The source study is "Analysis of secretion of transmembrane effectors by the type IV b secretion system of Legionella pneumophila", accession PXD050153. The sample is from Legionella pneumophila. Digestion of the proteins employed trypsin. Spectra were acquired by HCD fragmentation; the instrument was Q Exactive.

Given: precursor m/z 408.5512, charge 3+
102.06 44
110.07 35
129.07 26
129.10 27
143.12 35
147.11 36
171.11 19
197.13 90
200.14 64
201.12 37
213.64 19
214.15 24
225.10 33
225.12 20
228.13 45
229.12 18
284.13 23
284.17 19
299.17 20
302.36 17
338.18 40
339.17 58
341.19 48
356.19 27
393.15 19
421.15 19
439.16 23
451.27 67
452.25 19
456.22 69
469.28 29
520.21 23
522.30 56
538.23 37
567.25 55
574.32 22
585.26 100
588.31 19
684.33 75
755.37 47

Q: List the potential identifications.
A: QINLAVEN[+0.9840]GHK, 0.99

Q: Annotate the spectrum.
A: {"147.11": "y1", "284.17": "y2", "341.19": "y3", "456.22": "y4", "585.26": "y5", "684.33": "y6", "755.37": "y7", "356.19": "b3", "469.28": "b4", "129.10": "y1-H2O", "567.25": "y5-H2O", "284.13": "y5-H2O^2", "225.12": "b2-NH3", "338.18": "b3-H2O", "339.17": "b3-NH3", "451.27": "b4-H2O", "452.25": "b4-NH3", "522.30": "b5-H2O", "214.15": "a2", "143.12": "int(AV-CO)", "171.11": "int(AV)", "200.14": "int(IN-CO)", "201.12": "int(VE-CO)", "228.13": "int(IN)", "229.12": "int(VE)", "299.17": "int(NLA)", "439.16": "int(EN[+0.9840]GH)", "102.06": "imm E", "110.07": "imm H"}

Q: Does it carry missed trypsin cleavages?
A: The peptide contains none.

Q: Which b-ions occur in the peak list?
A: b3 and b4.